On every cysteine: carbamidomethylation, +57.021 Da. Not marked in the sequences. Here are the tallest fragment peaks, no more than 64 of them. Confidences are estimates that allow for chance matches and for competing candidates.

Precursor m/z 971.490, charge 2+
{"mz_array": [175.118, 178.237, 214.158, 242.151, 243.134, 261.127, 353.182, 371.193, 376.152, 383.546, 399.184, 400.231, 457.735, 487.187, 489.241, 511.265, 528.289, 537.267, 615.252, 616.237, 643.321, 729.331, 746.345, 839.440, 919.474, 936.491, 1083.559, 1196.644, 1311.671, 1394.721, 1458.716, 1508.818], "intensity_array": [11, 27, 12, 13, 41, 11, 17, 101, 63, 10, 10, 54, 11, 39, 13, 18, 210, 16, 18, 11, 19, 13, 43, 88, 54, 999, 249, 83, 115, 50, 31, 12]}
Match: IEQLM(+15.99)DLFPPVDQPQR
Probability: 99%
Modifications: oxidation on M5
Chemical formula: C86H136N22O27S
Monoisotopic mass: 1940.9666 Da
Explained intensity: 89%
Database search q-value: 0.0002
Protein's organism: Trichoplusia ni
Observed mass: 1940.965 Da
Residues the ladder does not order: I1-E2, P10-V11, P14-Q15
Peak labels: y1 at 175.118, y3 at 400.231, y4 at 528.289, y5 at 643.321, y7 at 839.440, y8 at 936.491, y9 at 1083.559, y10 at 1196.644, y11 at 1311.671, y12 at 1458.716, b2 at 243.134, b3 at 371.193, b6 at 746.345, y4-NH3 at 511.265, b3-H2O at 353.182, int. QL at 242.151, int. LM(+15.99) at 261.127, int. LM(+15.99)D at 376.152, int. LM(+15.99)DL at 489.241, int. PPVDQ at 537.267

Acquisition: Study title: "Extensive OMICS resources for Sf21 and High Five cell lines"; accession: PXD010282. Species in the dataset: Spodoptera frugiperda and Trichoplusia ni. Sample conditions: strain: High Five; material: cells; extract: tryptic peptides, high pH reversed-phase prefractionated; method: MaxQuant Andromeda peak list, HCD FTMS. Protease: trypsin. Fragment peaks have been charge-reduced to 1+ wherever their charge could be determined.